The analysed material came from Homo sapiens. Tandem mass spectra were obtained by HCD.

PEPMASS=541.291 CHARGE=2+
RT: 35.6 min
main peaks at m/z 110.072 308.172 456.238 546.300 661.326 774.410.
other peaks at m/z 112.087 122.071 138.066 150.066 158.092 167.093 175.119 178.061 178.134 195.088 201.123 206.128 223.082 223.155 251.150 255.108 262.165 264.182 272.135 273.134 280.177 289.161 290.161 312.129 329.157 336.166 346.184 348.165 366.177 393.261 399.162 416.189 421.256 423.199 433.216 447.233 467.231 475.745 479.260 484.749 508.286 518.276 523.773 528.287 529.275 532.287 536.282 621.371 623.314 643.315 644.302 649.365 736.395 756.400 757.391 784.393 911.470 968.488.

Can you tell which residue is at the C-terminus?
It is arginine (R).

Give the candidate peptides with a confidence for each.
1) LGHLDLSGNR - 99%

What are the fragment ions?
y_6 = 661.326; y_7 = 774.410; b_3 = 308.172; y_8^2+ = 456.238; immonium H = 110.072; y_5 = 546.300; y_9^2+ = 484.749; internal GH = 195.088; y_4 = 433.216; internal HL = 251.150; internal HL-CO = 223.155; b_3-H2O = 290.161; b_5 = 536.282; y_1 = 175.119; a_4 = 393.261; y_3 = 346.184; p-H2O^2+ = 532.287; b_4 = 421.256; y_6-NH3 = 644.302; y_9 = 968.488; internal GH-CO = 167.093; y_8 = 911.470; internal HLD = 366.177; a_3 = 280.177; internal GHLD = 423.199; y_8-H2O^2+ = 447.233; y_4-NH3 = 416.189; y_7-NH3 = 757.391; y_6-H2O = 643.315; y_7-H2O = 756.400; y_1-NH3 = 158.092; y_2-NH3 = 272.135; b_6 = 649.365; y_3-NH3 = 329.157; b_5-H2O = 518.276; y_5-NH3 = 529.275; y_5-H2O = 528.287; y_9-H2O^2+ = 475.745; a_5 = 508.286; internal LS = 201.123; b_7 = 736.395; a_6 = 621.371; immonium R-NH3 = 112.087; y_2 = 289.161; internal HLDL = 479.260

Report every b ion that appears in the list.
b3, b4, b5, b6 and b7.

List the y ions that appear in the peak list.
y1, y2, y3, y4, y5, y6, y7, y8 and y9.